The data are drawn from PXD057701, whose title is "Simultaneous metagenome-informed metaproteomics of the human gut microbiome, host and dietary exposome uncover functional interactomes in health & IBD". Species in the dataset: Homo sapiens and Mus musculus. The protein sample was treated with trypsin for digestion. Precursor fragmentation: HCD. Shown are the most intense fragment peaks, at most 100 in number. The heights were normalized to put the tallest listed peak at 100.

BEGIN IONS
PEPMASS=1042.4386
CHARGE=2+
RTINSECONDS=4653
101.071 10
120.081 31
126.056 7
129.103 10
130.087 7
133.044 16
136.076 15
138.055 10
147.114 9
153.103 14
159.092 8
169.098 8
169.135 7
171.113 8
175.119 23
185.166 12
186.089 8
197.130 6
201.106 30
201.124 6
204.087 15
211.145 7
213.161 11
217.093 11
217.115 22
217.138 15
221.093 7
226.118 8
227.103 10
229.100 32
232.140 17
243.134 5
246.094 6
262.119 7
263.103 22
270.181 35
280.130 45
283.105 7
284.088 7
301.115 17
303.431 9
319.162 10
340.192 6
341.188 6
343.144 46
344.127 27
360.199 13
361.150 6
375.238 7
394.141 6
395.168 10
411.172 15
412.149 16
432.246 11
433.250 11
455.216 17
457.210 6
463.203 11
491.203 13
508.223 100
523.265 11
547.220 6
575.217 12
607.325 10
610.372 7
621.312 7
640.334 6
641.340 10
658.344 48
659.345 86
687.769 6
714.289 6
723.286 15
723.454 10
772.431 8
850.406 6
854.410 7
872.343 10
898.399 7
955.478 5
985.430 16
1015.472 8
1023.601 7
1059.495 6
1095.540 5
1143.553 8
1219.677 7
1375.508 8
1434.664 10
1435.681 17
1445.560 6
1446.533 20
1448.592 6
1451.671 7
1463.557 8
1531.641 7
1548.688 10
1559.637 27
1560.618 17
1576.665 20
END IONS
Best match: QGDQYSC(cam)MVGHEALPMNF
Confidence: fairly high
Could also be: none found
Explained intensity: 38%; Observed mass: 2082.863 Da; Specificity: one end was not made by the enzyme
Annotated peaks: 508.223 = y4, 343.144 = internal PMN, 280.130 = y2, 120.081 = Imm-F, 1559.637 = b14-NH3, 263.103 = y2-NH3, 1576.665 = b14, 1446.533 = b13-NH3, 301.115 = b3, 133.044 = Imm-C(cam), 412.149 = b4-NH3, 411.172 = y3, 723.286 = b13-H2O 2+, 136.076 = Imm-Y, 491.203 = y4-NH3, 575.217 = b5-NH3, 395.168 = internal GHEA, 101.071 = a1, 186.089 = b2, 1463.557 = b13, 1015.472 = y9, 1375.508 = b12-NH3, 283.105 = b3-H2O, 284.088 = b3-NH3, 262.119 = y2-H2O, 621.312 = y5, 1445.560 = b13-H2O, 394.141 = y3-NH3, 687.769 = b12-H2O 2+